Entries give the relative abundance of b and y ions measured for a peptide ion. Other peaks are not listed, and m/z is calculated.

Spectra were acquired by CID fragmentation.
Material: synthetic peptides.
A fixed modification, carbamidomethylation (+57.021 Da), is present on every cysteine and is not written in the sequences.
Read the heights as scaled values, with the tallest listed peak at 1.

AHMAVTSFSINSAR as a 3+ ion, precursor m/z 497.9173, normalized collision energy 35
167.098 = 0.01 y3++
170.576 = 0.01 b3++
175.119 = 0.04 y1+
209.103 = 0.03 b2+
224.119 = 0.01 y4++
246.156 = 0.06 y2+
255.628 = 0.02 b5++
280.661 = 0.07 y5++
324.177 = 0.15 y6++
333.188 = 0.18 y3+
349.668 = 0.05 b7++
397.711 = 0.25 y7++
411.181 = 0.02 b4+
423.202 = 1.00 b8++
441.227 = 0.31 y8++
447.231 = 0.98 y4+
466.718 = 0.31 b9++
491.751 = 0.93 y9++
510.249 = 0.03 b5+
523.260 = 0.22 b10++
541.285 = 0.04 y10++
560.315 = 0.69 y5+
576.804 = 0.01 y11++
580.282 = 0.17 b11++
611.297 = 0.04 b6+
623.798 = 0.08 b12++
642.324 = 0.02 y12++
647.347 = 0.41 y6+
659.316 = 0.12 b13++
698.329 = 0.19 b7+
710.854 = 0.09 y13++
794.416 = 0.07 y7+
845.397 = 0.12 b8+
881.448 = 0.01 y8+
932.429 = 0.09 b9+
982.495 = 0.01 y9+

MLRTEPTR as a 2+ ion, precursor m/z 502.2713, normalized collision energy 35
175.119 = 0.08 y1+
245.132 = 0.04 b2+
276.167 = 0.30 y2+
364.692 = 0.04 b6++
373.219 = 0.12 y3+
380.209 = 0.06 y6++
401.233 = 0.09 b3+
415.215 = 0.04 b7++
603.310 = 0.02 y5+
631.323 = 0.03 b5+
728.376 = 1.00 b6+
759.411 = 0.06 y6+
829.424 = 0.12 b7+

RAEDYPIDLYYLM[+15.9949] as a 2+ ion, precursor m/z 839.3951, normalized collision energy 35
279.137 = 0.23 y2+
357.188 = 0.02 b3+
423.211 = 0.01 b7++
442.201 = 0.45 y3+
472.215 = 0.16 b4+
480.725 = 0.01 b8++
537.267 = 0.08 b9++
605.264 = 0.45 y4+
618.798 = 0.33 b10++
635.278 = 0.61 b5+
700.330 = 0.60 b11++
718.348 = 0.15 y5+
732.331 = 0.04 b6+
756.872 = 0.50 b12++
833.375 = 0.01 y6+
845.415 = 0.07 b7+
946.459 = 0.01 y7+
960.442 = 0.26 b8+
1043.512 = 0.53 y8+
1073.526 = 0.71 b9+
1206.575 = 0.06 y9+
1236.589 = 1.00 b10+
1321.602 = 0.01 y10+
1399.653 = 0.59 b11+
1450.645 = 0.01 y11+
1512.737 = 0.33 b12+

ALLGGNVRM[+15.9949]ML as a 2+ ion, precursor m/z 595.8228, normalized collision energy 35
185.128 = 0.40 b2+
263.142 = 0.07 y2+
298.213 = 0.52 b3+
333.177 = 0.04 y5++
355.234 = 0.35 b4+
390.199 = 0.08 y6++
391.238 = 0.08 b8++
410.178 = 0.52 y3+
412.255 = 0.30 b5+
447.220 = 0.32 y8++
526.298 = 0.27 b6+
560.304 = 0.73 y10++
566.279 = 1.00 y4+
625.367 = 0.32 b7+
665.347 = 0.32 y5+
779.390 = 0.39 y6+
781.468 = 0.53 b8+
836.412 = 0.32 y7+
893.433 = 0.86 y8+
928.503 = 0.05 b9+
1006.517 = 0.22 y9+
1059.544 = 0.06 b10+

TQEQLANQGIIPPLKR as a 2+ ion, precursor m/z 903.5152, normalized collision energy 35
303.214 = 0.01 y2+
359.156 = 0.01 b3+
416.298 = 0.01 y3+
447.300 = 0.01 y8++
487.215 = 0.01 b4+
511.329 = 0.01 y9++
513.351 = 0.03 y4+
568.351 = 0.01 y10++
600.299 = 0.03 b5+
603.870 = 0.01 y11++
610.404 = 1.00 y5+
660.411 = 0.01 y12++
671.336 = 0.02 b6+
723.488 = 0.16 y6+
724.441 = 0.08 y13++
785.379 = 0.02 b7+
788.962 = 0.06 y14++
816.459 = 0.01 b15++
836.572 = 0.03 y7+
852.991 = 0.01 y15++
893.593 = 0.12 y8+
913.437 = 0.02 b8+
970.459 = 0.01 b9+
1021.652 = 0.05 y9+
1083.543 = 0.07 b10+
1135.695 = 0.11 y10+
1196.627 = 0.16 b11+
1206.732 = 0.11 y11+
1293.680 = 0.01 b12+
1319.816 = 0.04 y12+
1390.733 = 0.01 b13+
1447.874 = 0.01 y13+
1503.817 = 0.01 b14+
1576.917 = 0.01 y14+
1631.911 = 0.01 b15+

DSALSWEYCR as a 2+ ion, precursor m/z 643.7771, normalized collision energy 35
274.103 = 0.20 b3+
335.150 = 0.14 y2+
387.187 = 0.25 b4+
407.171 = 0.06 y5++
450.687 = 0.08 y6++
474.219 = 0.24 b5+
498.213 = 0.28 y3+
507.229 = 0.12 y7++
542.748 = 0.18 y8++
627.255 = 0.93 y4+
660.299 = 0.12 b6+
789.341 = 0.14 b7+
813.335 = 0.58 y5+
900.367 = 1.00 y6+
952.405 = 0.07 b8+
1013.451 = 0.17 y7+
1084.488 = 0.01 y8+
1112.435 = 0.09 b9+

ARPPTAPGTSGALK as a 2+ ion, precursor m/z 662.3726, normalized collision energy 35
228.146 = 0.14 b2+
260.197 = 0.06 y2+
325.198 = 0.01 b3+
331.234 = 0.02 y3+
346.198 = 0.01 b7++
365.708 = 0.01 y8++
388.255 = 0.04 y4+
401.227 = 0.01 y9++
422.251 = 0.01 b4+
425.233 = 0.02 b9++
451.751 = 0.01 y10++
475.287 = 0.08 y5+
497.259 = 0.07 b11++
500.277 = 0.01 y11++
523.299 = 0.10 b5+
532.778 = 0.29 b12++
548.803 = 0.33 y12++
576.335 = 0.03 y6+
589.320 = 0.23 b13++
594.336 = 0.27 b6+
633.357 = 0.02 y7+
691.389 = 0.02 b7+
730.409 = 0.25 y8+
748.410 = 0.04 b8+
801.446 = 0.06 y9+
849.458 = 0.07 b9+
902.494 = 0.03 y10+
936.490 = 0.05 b10+
993.511 = 0.12 b11+
999.547 = 0.02 y11+
1064.548 = 0.43 b12+
1096.600 = 1.00 y12+
1177.632 = 0.45 b13+

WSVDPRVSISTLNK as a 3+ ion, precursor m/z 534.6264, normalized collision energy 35
238.147 = 0.01 y4++
261.156 = 0.01 y2+
274.119 = 0.04 b2+
281.663 = 0.01 y5++
338.205 = 0.01 y6++
371.188 = 0.01 b6++
373.187 = 0.01 b3+
374.240 = 0.01 y3+
381.721 = 0.01 y7++
420.722 = 0.02 b7++
431.256 = 0.01 y8++
464.238 = 0.01 b8++
475.287 = 0.01 y4+
488.214 = 0.34 b4+
509.306 = 0.01 y9++
520.780 = 0.01 b9++
557.833 = 1.00 y10++
562.320 = 0.01 y5+
564.296 = 0.01 b10++
585.267 = 0.01 b5+
615.346 = 0.03 y11++
664.880 = 0.10 y12++
671.362 = 0.01 b12++
675.404 = 0.01 y6+
708.396 = 0.06 y13++
728.383 = 0.01 b13++
741.368 = 0.01 b6+
762.436 = 0.01 y7+
840.436 = 0.01 b7+
861.504 = 0.01 y8+
927.468 = 0.01 b8+
1040.552 = 0.01 b9+
1229.685 = 0.01 y11+

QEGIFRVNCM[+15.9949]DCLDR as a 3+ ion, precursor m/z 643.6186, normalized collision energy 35
258.108 = 0.02 b2+
282.134 = 0.01 y4++
290.146 = 0.03 y2+
315.130 = 0.02 b3+
339.647 = 0.01 y5++
366.195 = 0.01 b6++
403.230 = 0.02 y3+
413.165 = 0.03 y6++
428.214 = 0.03 b4+
472.751 = 0.03 b8++
493.180 = 0.09 y7++
550.202 = 0.09 y8++
563.261 = 0.12 y4+
575.282 = 0.01 b5+
599.736 = 0.11 y9++
626.284 = 0.25 b10++
677.787 = 0.29 y10++
678.288 = 0.29 y5+
683.798 = 0.05 b11++
731.383 = 0.03 b6+
751.321 = 1.00 y11++
807.863 = 0.02 y12++
820.355 = 0.02 b13++
825.323 = 0.06 y6+
830.452 = 0.02 b7+
836.374 = 0.35 y13++
877.868 = 0.05 b14++
944.495 = 0.01 b8+
985.354 = 0.04 y7+
1099.396 = 0.02 y8+
1104.526 = 0.01 b9+
1198.465 = 0.01 y9+

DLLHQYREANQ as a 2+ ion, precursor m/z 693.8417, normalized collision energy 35
229.118 = 0.05 b2+
261.119 = 0.06 y2+
309.154 = 0.01 y5++
332.156 = 0.02 y3+
342.202 = 0.02 b3+
454.715 = 0.01 y7++
461.199 = 0.03 y4+
463.746 = 0.01 b7++
479.261 = 0.25 b4+
523.244 = 1.00 y8++
528.267 = 0.09 b8++
563.786 = 0.18 b9++
579.786 = 0.39 y9++
607.320 = 0.33 b5+
617.300 = 0.26 y5+
620.807 = 0.72 b10++
636.328 = 0.37 y10++
770.383 = 0.15 b6+
780.363 = 0.62 y6+
908.422 = 0.88 y7+
926.484 = 0.12 b7+
1045.481 = 0.36 y8+
1055.527 = 0.08 b8+
1126.564 = 0.24 b9+
1158.565 = 0.04 y9+
1240.607 = 0.13 b10+
1271.649 = 0.01 y10+

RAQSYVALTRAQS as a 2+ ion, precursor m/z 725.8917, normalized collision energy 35
228.146 = 0.03 b2+
234.108 = 0.02 y2+
305.146 = 0.02 y3+
338.193 = 0.01 y6++
353.188 = 0.02 b6++
356.204 = 0.04 b3+
373.711 = 0.01 y7++
388.706 = 0.02 b7++
423.246 = 0.02 y8++
443.236 = 0.07 b4+
445.248 = 0.03 b8++
461.247 = 0.08 y4+
495.772 = 0.08 b9++
548.293 = 0.02 y10++
562.294 = 0.13 y5+
573.823 = 1.00 b10++
606.299 = 0.16 b5+
609.341 = 0.27 b11++
612.323 = 0.03 y11++
647.841 = 0.03 y12++
673.370 = 0.91 b12++
675.378 = 0.14 y6+
705.368 = 0.46 b6+
746.416 = 0.23 y7+
776.405 = 0.64 b7+
845.484 = 0.21 y8+
889.489 = 0.84 b8+
990.537 = 0.37 b9+
1008.547 = 0.31 y9+
1095.579 = 0.20 y10+
1146.638 = 0.01 b10+
1217.675 = 0.01 b11+
1223.638 = 0.22 y11+
1294.675 = 0.34 y12+
1345.734 = 0.01 b12+

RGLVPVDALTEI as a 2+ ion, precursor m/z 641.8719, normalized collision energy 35
261.145 = 0.11 y2+
327.214 = 0.02 b3+
362.192 = 0.21 y3+
369.219 = 0.03 b7++
404.737 = 0.06 b8++
426.282 = 0.72 b4+
461.279 = 0.35 b9++
475.276 = 0.08 y4+
511.803 = 0.39 b10++
523.335 = 0.03 b5+
546.313 = 0.08 y5+
576.325 = 1.00 b11++
622.404 = 0.17 b6+
661.340 = 0.03 y6+
737.430 = 0.10 b7+
760.409 = 0.01 y7+
808.468 = 0.24 b8+
857.461 = 0.63 y8+
921.552 = 0.74 b9+
956.530 = 0.02 y9+
1022.599 = 0.69 b10+
1069.614 = 0.02 y10+
1151.642 = 0.14 b11+

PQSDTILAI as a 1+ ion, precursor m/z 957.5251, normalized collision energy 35
313.151 = 0.10 b3+
316.223 = 0.01 y3+
428.178 = 0.93 b4+
529.225 = 0.12 b5+
530.355 = 0.10 y5+
642.309 = 0.50 b6+
645.382 = 0.01 y6+
732.414 = 0.03 y7+
755.393 = 0.63 b7+
826.430 = 1.00 b8+
860.472 = 0.01 y8+